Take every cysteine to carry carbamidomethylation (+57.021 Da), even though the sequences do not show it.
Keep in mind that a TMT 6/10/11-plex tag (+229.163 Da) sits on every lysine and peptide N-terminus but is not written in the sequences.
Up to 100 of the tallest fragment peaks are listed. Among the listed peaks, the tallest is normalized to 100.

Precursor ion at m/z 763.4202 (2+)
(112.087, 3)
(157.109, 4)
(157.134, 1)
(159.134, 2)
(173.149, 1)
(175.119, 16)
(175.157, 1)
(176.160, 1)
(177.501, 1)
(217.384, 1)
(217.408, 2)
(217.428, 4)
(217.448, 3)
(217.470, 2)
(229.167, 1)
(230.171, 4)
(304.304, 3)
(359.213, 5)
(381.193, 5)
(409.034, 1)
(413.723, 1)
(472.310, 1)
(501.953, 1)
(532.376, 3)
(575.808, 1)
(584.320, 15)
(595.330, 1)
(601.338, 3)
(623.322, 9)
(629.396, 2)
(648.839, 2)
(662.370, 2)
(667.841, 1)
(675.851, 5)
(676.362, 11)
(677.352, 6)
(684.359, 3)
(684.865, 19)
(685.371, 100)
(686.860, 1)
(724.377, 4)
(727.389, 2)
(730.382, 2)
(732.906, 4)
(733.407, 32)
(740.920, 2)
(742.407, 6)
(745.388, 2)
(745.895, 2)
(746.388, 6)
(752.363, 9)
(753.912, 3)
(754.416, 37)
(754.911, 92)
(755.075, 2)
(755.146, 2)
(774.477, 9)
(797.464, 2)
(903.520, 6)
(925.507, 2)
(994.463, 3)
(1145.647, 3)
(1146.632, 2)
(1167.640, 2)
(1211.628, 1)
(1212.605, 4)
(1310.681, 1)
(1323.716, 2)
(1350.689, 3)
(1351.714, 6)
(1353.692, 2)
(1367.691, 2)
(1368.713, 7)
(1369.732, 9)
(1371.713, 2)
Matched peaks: 175.119 -> y1 +R, 532.376 -> y2 +K, 925.507 -> y5 +ETM(diox), 1167.640 -> y7 +LE, 584.320 -> y7++, 359.213 -> b1 +E, 601.338 -> b3 +LE, 730.382 -> b4 +E, 994.463 -> b6 +TM(diox), 1351.714 -> b7 +K, 676.362 -> b7++, 157.109 -> y1-H2O, 575.808 -> y7-NH3++, 667.841 -> b7-NH3++, 1323.716 -> a7, 754.416 -> prec-H2O++, 754.911 -> prec-NH3++, 112.087 -> imm. R-NH3, 230.171 -> cleaved tag
Candidate: ELEETM(diox)KR
Confidence: 90%
PTMs: dioxidation on M6 | Elemental formula: C58[13C]8H114N14[15N]2O22S | Theoretical neutral mass: 1524.8223 Da | Share of listed intensity explained: 40% | Precursor neutral mass: 1524.826 Da

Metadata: Sample origin: Rattus norvegicus. Enzyme used for proteolysis: trypsin. Precursors were fragmented using HCD; instrument: Q Exactive HF.